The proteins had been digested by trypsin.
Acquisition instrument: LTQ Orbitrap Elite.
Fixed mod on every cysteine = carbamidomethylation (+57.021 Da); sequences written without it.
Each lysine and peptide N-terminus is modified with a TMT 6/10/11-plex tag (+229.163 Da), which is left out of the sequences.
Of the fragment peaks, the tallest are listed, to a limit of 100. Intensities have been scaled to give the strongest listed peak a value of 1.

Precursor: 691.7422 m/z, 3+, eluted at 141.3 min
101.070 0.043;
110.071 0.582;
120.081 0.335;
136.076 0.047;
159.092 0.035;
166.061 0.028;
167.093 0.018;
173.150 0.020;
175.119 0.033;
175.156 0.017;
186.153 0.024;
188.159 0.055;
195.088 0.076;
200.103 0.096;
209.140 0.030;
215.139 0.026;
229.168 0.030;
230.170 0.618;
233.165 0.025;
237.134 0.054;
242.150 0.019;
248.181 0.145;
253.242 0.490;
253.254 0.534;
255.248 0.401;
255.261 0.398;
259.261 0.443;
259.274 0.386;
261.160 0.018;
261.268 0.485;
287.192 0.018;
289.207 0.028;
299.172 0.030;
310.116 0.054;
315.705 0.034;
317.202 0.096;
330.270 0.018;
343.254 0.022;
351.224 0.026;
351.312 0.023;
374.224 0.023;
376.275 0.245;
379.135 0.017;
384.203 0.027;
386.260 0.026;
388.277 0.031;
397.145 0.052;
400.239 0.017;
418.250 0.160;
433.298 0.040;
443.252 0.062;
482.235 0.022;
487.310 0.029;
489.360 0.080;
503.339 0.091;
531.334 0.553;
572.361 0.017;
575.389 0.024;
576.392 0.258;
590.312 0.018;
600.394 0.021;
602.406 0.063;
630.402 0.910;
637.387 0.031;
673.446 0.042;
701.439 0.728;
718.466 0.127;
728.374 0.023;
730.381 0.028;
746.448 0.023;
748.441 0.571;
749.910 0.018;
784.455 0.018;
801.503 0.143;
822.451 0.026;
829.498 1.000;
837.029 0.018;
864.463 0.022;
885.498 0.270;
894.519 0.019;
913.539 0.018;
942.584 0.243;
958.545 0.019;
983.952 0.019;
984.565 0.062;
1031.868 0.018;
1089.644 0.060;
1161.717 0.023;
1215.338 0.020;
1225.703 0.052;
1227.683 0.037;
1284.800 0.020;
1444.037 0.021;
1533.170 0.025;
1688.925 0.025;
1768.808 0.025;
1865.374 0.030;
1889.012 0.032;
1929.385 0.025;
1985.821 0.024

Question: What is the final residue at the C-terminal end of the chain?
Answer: Lysine, i.e. K.

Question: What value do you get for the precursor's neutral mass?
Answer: That works out to 2072.205 Da: (m/z − 1.00728) × 3.

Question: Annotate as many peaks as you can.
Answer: 101.070 = immonium Q | 110.071 = immonium H | 120.081 = immonium F | 167.093 = int. HG-28 | 195.088 = int. HG | 200.103 = int. AQ | 209.140 = int. VH-28 | 215.139 = int. TL | 230.170 = cleaved tag | 233.165 = int. IF-28 | 237.134 = int. VH | 242.150 = int. QI | 261.160 = int. IF | 289.207 = a_1 | 299.172 = int. VAQ | 310.116 = int. HGD | 317.202 = b_1 | 376.275 = y_1 | 384.203 = int. FVH | 397.145 = int. HGDS | 400.239 = b_2-18 | 418.250 = b_2 | 443.252 = y_6^2 | 489.360 = y_2 | 503.339 = a_3 | 531.334 = b_3 | 576.392 = y_3 | 602.406 = a_4 | 630.402 = b_4 | 673.446 = a_5 | 701.439 = b_5 | 748.441 = y_5 | 801.503 = a_6 | 829.498 = b_6 | 885.498 = y_6 | 942.584 = b_7 | 984.565 = y_7 | 1089.644 = b_8 | 1227.683 = y_9-17

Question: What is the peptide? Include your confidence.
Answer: STLVAQIFVHGDSLK
ID confidence: 99%
Another precursor seems to contribute: GVTLFFNK (2+), giving 386.260 = b_2 | 487.310 = b_3 | 600.394 = b_4 | 637.387 = y_3 | 784.455 = y_4